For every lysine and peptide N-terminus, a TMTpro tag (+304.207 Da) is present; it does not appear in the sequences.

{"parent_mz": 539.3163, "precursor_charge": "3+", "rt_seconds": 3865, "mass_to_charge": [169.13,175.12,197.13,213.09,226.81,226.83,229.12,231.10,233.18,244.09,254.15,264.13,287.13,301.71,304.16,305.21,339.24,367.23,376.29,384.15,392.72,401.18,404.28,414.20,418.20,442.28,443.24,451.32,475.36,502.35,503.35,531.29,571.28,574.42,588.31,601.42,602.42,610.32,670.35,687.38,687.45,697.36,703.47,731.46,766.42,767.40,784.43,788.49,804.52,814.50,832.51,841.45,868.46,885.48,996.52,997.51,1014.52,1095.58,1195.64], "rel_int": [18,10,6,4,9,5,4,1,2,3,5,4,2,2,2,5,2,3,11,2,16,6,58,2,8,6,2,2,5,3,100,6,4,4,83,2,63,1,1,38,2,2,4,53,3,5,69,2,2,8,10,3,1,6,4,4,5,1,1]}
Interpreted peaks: 175.12: y1 +R, 304.16: y2 +E, 418.20: y3 +N, 531.29: y4 +L, 588.31: y5 +G, 687.38: y6 +V, 784.43: y7 +P, 392.72: y7^2+, 885.48: y8 +T, 443.24: y8^2+, 1014.52: y9 +E, 404.28: b1 +V, 503.35: b2 +V, 602.42: b3 +V, 731.46: b4 +E, 832.51: b5 +T, 287.13: y2-NH3, 401.18: y3-NH3, 571.28: y5-NH3, 670.35: y6-NH3, 766.42: y7-H2O, 767.40: y7-NH3, 868.46: y8-NH3, 996.52: y9-H2O, 1095.58: y10-H2O, 814.50: b5-H2O, 376.29: a1, 475.36: a2, 574.42: a3, 703.47: a4, 804.52: a5, 169.13: int(PV-CO), 197.13: int(PV), 213.09: int(ET-H2O), 229.12: int(VE), 231.10: int(ET), 244.09: int(NE), 254.15: int(PVG), 367.23: int(PVGL), 414.20: int(GLNE), 305.21: tag ion
Call: VVVETPVGLNER (99%)
Modified residues: only the fixed ones; Mass error: +0.3 ppm; Matched intensity: 92%; Cleavages seen: 11 of 11; Neutral mass: 1614.927 Da

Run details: Digestion enzyme: trypsin. Tandem mass spectra were obtained on Orbitrap Fusion Lumos.